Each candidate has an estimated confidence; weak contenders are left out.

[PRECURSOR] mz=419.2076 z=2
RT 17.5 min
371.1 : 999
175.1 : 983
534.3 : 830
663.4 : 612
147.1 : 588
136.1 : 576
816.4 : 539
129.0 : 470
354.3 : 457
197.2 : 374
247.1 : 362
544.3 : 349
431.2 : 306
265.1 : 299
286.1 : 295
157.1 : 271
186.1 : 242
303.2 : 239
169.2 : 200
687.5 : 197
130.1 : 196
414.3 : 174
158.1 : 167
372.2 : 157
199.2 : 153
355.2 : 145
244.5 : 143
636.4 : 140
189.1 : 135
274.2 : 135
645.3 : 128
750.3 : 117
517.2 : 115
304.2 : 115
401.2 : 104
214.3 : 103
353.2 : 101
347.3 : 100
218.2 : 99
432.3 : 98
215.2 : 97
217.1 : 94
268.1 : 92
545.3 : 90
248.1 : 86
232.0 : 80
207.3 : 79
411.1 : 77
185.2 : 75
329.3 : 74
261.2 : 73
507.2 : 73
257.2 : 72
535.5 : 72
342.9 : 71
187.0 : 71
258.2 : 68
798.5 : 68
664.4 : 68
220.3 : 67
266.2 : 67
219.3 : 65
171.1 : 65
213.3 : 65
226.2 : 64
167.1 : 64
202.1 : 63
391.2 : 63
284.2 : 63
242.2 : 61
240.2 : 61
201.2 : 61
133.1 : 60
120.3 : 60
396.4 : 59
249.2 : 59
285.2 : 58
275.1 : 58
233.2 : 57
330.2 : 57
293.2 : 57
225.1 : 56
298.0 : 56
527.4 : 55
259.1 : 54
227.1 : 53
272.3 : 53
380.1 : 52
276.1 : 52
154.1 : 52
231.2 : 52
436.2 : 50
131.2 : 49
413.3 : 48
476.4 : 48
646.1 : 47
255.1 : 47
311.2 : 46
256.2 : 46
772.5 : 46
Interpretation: SSEYPVR
Confidence: confident, 99%
Chemical formula: C36H56N10O13; Monoisotopic mass: 836.4028 Da; Precursor mass error: -2.6 ppm; Bonds covered: 5 of 6; Organism: Homo sapiens; Observed mass: 836.401 Da; Cleavage: one end was not made by the enzyme
Identified fragments:
immonium Y: 136.1
a2: 147.1
y1-H2O or b2-H2O: 157.1
y1 or b2: 175.1
y2-NH3: 257.2
y2: 274.2
b3-H2O: 286.1
y3-H2O: 353.2
y3-NH3: 354.3
y3-NH3 isotope: 355.2
y3: 371.1
y3 isotope: 372.2
y4: 534.3
y4 isotope: 535.5
b6-H2O or y5-H2O: 645.3
y5: 663.4
y5 isotope: 664.4
y6: 750.3

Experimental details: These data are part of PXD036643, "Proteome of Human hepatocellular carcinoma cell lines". Organism(s): Homo sapiens. Recorded for this sample: run type: fraction series; strain: HCCLM3; material: cultured cells; health: hepatocellular carcinoma; medium: DMEM with 10% fetal bovine serum; extract: whole-cell lysate tryptic peptides, high-pH reversed-phase fractionated; fraction: 1. The proteins underwent trypsin digestion. How were the spectra acquired? On Q Exactive HF, using HCD. Expect fragment mass errors of up to 0.5 m/z.